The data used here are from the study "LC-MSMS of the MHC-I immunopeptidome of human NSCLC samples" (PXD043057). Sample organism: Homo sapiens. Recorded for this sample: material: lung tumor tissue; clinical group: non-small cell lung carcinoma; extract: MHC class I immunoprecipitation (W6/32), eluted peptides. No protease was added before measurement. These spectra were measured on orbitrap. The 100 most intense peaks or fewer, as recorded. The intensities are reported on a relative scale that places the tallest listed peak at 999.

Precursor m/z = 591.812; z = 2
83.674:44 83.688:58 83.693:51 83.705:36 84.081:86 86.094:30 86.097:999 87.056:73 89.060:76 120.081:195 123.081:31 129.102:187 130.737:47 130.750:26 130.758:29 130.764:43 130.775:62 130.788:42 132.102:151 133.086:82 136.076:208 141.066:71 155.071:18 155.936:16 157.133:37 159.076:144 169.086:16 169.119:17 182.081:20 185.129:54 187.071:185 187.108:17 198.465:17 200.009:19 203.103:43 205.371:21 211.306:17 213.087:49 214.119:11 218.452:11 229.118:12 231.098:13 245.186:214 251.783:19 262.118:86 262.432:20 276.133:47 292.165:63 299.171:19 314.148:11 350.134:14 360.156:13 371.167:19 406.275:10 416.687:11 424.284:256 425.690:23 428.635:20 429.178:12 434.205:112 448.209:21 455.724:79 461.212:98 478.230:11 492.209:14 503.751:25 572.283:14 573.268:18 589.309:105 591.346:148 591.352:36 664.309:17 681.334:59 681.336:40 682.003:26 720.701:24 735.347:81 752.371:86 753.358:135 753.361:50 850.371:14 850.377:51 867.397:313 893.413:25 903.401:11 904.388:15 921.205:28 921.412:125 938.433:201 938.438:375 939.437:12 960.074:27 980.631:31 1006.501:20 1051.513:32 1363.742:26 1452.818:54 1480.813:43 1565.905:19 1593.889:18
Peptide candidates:
1) GEYKFQNALL: 0.99
Formula: C55H83N13O16 | Explained intensity: 56% | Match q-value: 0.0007 | From protein: Albumin (ALB, P02768) | Protein's organism: Homo sapiens
Peaks accounted for: 86.097 immonium L/I | 938.438 b8 | 867.397 b7 | 245.186 y2 | 136.076 immonium Y | 120.081 immonium F | 187.071 b2 | 132.102 y1 | 159.076 a2 | 753.358 b6 | 921.412 b8-NH3 | 434.205 b7++ | 461.212 internal-FQNA | 84.081 immonium K-NH3 | 735.347 b6-H2O | 87.056 immonium N | 292.165 internal-YK | 185.129 internal-AL | 276.133 internal-FQ | 157.133 internal-AL-CO | 1051.513 b9 | 425.690 b7-NH3++ | 299.171 internal-NAL | 850.371 b7-NH3 | 350.134 b3 | 939.437 b8 isotope | 478.230 b4 | 314.148 internal-QNA